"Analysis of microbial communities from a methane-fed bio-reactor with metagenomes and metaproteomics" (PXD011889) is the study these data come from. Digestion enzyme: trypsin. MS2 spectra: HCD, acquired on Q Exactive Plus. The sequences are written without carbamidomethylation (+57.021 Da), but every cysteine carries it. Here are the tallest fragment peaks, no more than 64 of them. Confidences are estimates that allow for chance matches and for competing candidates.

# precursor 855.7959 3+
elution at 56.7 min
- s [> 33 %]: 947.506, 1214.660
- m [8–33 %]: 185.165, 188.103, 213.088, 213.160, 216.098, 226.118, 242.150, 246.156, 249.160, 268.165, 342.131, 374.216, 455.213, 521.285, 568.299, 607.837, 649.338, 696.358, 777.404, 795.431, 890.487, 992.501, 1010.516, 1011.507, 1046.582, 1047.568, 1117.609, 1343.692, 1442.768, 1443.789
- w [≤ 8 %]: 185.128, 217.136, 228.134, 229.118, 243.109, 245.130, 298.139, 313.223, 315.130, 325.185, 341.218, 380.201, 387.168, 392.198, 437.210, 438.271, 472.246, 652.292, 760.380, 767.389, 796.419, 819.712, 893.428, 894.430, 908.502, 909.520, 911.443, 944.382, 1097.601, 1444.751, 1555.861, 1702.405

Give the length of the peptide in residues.
23 residues long.

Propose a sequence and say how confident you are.
NTPDELLQVIVEPAVGLQQFQAR (99%)

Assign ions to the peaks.
y11 at 1214.660, y8 at 947.506, y6 at 777.404, y5 at 649.338, PDE internal at 342.131, y4 at 521.285, y9 at 1046.582, a2 at 188.103, PDEL internal at 455.213, b2 at 216.098, PDELLQ internal at 696.358, b9 at 1010.516, y12 at 1343.692, PAV internal at 268.165, y2 at 246.156, y11++ at 607.837, y13 at 1442.768, y10 at 1117.609, PD internal at 213.088, PDELL internal at 568.299, VI internal at 213.160, VI-CO internal at 185.165, y7 at 890.487, y3 at 374.216, b9-H2O at 992.501, LQ internal at 242.150, PAVG internal at 325.185, LQV internal at 341.218, QV internal at 228.134, b8-NH3 at 894.430, VE internal at 229.118, b8 at 911.443, y14 at 1555.861, EPA internal at 298.139, b8-H2O at 893.428, b6-H2O at 652.292, y6-NH3 at 760.380, PAVGL internal at 438.271

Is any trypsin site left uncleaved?
Zero missed sites.

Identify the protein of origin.
Succinate--CoA ligase [ADP-forming] subunit beta (sucC, A0ABX6EIR5, Methylocystis rosea), residues 139 to 161.